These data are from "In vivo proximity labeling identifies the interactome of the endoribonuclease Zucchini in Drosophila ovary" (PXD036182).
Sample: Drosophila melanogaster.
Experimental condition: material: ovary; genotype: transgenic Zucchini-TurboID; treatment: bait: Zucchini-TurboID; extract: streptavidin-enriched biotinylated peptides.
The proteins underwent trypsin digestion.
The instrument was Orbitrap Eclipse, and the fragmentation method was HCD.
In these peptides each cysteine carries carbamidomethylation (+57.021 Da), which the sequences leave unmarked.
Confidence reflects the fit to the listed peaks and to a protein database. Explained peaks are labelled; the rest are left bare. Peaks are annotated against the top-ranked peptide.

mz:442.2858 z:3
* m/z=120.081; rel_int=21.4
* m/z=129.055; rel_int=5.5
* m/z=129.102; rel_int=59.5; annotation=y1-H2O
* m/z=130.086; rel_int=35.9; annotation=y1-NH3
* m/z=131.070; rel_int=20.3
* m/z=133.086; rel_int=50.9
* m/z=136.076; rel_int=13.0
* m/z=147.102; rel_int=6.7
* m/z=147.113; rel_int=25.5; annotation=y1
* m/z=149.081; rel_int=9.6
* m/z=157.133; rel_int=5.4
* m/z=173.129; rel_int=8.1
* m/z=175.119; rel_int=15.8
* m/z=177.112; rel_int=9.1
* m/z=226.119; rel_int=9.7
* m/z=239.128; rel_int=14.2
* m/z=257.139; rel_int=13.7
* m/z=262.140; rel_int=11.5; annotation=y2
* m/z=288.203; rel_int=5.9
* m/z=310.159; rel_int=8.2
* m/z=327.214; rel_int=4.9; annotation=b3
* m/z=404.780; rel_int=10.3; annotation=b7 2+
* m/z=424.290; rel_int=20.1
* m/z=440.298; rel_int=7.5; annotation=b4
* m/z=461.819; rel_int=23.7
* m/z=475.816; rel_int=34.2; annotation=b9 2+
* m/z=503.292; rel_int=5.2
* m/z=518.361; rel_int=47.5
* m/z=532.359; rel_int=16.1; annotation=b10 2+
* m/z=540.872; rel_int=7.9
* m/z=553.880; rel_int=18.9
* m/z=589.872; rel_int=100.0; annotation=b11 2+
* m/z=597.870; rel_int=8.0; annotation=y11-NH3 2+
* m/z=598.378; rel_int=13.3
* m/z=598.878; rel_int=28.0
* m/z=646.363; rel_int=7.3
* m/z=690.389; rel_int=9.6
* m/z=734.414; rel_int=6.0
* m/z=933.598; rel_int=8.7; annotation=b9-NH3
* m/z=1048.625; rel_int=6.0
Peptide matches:
1) IGRLVLRAAIDK, almost certain
Elemental formula: C59H109N19O15
Precursor mass error: +0.4 ppm
Intensity explained: 44%
Bond coverage: 6 of 11
Precursor neutral mass: 1323.836 Da
Residues the ladder does not order: I1-R3, V5-R7